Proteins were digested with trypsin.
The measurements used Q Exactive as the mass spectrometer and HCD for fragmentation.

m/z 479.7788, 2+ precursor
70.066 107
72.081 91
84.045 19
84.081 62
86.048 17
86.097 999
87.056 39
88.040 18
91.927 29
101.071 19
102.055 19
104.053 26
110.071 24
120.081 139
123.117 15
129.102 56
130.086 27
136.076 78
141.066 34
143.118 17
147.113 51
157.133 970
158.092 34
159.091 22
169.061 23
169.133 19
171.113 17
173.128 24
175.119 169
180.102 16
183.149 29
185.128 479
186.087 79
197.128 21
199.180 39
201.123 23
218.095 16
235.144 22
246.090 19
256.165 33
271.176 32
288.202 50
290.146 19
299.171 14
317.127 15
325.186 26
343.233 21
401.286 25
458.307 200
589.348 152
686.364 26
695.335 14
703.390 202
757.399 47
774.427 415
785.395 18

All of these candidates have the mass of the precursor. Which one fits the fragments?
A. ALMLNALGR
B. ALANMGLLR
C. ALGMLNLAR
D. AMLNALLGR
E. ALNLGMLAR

Select B (ALANMGLLR).

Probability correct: 0.99
What each peak is:
* 86.10 = immonium L/I
* 87.06 = immonium N
* 104.05 = immonium M
* 143.12 = int GL-CO
* 157.13 = a2+
* 158.09 = y1-NH3+
* 171.11 = int GL
* 175.12 = y1+
* 185.13 = b2+
* 186.09 = int AN
* 218.10 = int NM-CO
* 246.09 = int NM
* 256.17 = b3+
* 271.18 = y2-NH3+
* 288.20 = y2+
* 299.17 = int LAN
* 317.13 = int ANM
* 401.29 = y3+
* 458.31 = y4+
* 589.35 = y5+
* 686.36 = y6-NH3+
* 703.39 = y6+
* 757.40 = y7-NH3+
* 774.43 = y7+